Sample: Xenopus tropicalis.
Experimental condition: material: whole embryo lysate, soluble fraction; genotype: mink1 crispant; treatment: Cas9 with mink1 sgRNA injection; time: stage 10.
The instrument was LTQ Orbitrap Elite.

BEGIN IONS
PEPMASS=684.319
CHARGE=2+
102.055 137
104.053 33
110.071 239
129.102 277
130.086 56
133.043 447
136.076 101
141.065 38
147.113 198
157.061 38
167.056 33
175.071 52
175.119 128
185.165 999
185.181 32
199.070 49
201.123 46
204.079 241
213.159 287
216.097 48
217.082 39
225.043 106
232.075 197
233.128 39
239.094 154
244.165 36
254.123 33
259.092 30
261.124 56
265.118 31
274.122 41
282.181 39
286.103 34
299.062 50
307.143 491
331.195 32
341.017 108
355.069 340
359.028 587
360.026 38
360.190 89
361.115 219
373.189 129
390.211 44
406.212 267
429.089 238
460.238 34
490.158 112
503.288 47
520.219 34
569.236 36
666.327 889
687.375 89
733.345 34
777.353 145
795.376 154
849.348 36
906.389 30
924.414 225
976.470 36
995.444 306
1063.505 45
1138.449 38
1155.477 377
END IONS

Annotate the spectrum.
147.113 [y1 +K]; 307.143 [y2 +C[Carbamidomethyl]]; 406.212 [y3 +V]; 666.327 [y5 +PY]; 795.376 [y6 +E]; 924.414 [y7 +E]; 995.444 [y8 +A]; 1155.477 [y9 +C[Carbamidomethyl]]; 213.159 [b2 +VI]; 373.189 [b3 +C[Carbamidomethyl]]; 129.102 [y1-H2O]; 130.086 [y1-NH3]; 777.353 [y6-H2O]; 1138.449 [y9-NH3]; 569.236 [y9-H2O++]; 185.165 [a2]; 204.079 [internal-C[Carbamidomethyl]A-CO]; 232.075 [internal-C[Carbamidomethyl]A]; 233.128 [internal-PY-CO]; 259.092 [internal-EE]; 261.124 [internal-PY]; 274.122 [internal-IC[Carbamidomethyl]]; 360.190 [internal-PYV]; 361.115 [internal-C[Carbamidomethyl]AE]; 490.158 [internal-C[Carbamidomethyl]AEE]; 520.219 [internal-PYVC[Carbamidomethyl]]; 102.055 [imm. E]; 133.043 [imm. C(cam)]; 136.076 [imm. Y]

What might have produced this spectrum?
VIC[Carbamidomethyl]AEEPYVC[Carbamidomethyl]K - near certain, 99%

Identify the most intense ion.
What appears at m/z 185.165 is a2, namely the first 2 residues (VI), charge 1+, minus CO.

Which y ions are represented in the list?
y1, y2, y3, y5, y6, y7, y8 and y9.